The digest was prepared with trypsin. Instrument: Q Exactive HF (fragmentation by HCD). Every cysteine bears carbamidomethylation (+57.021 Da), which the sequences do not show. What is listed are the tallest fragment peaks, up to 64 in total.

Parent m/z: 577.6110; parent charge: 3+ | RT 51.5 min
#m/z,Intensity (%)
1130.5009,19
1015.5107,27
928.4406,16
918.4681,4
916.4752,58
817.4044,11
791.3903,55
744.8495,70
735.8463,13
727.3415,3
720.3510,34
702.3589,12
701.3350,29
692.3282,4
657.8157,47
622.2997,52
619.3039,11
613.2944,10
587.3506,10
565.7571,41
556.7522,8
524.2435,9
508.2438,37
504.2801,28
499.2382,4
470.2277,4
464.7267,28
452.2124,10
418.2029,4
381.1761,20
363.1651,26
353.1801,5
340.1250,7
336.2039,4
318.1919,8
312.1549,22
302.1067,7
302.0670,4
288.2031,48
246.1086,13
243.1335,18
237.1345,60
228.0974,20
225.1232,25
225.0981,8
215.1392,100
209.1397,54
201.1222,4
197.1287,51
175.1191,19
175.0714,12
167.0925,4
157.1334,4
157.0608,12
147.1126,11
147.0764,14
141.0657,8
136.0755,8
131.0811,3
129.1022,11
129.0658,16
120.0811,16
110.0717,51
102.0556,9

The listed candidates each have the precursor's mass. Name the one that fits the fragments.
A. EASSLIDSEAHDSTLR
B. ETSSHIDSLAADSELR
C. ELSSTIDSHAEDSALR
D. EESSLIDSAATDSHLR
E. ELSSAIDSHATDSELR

E
How many b and y ions does each candidate match? 8 for A, 4 for B, 6 for C, 2 for D and 16 for E.

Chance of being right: 0.99
Labelled peaks:
m/z 215.14: a2+
m/z 744.85: y14++
m/z 791.39: y7+
m/z 622.30: y11++
m/z 110.07: imm. H
m/z 288.20: y2+
m/z 657.82: y12++
m/z 565.76: y10++
m/z 508.24: y9++
m/z 720.35: y6+
m/z 701.34: y13++
m/z 464.73: y8++
m/z 504.28: y4+
m/z 225.12: b2-H2O+
m/z 312.15: b3-H2O+
m/z 228.10: internal-SSA-H2O
m/z 1130.50: y10+
m/z 175.12: y1+
m/z 243.13: b2+
m/z 928.44: y8+
m/z 147.08: internal-SS-CO
m/z 735.85: y14-H2O++
m/z 246.11: internal-SSA
m/z 157.06: internal-SS-H2O
m/z 175.07: internal-SS
m/z 619.30: y5+
m/z 613.29: y11-H2O++
m/z 102.06: a1+
m/z 225.10: internal-SH
m/z 556.75: y10-H2O++
m/z 340.13: internal-DSH
m/z 470.23: b5-H2O+
m/z 692.33: y13-H2O++
m/z 201.12: internal-LS
m/z 499.24: y9-H2O++
Another precursor seems to contribute: HVVDDGLELR, charge 2, m/z 576.81; its peaks: b2+ 237.13, b3+ 336.20, y5+ 587.35, y7+ 817.40, y8+ 916.48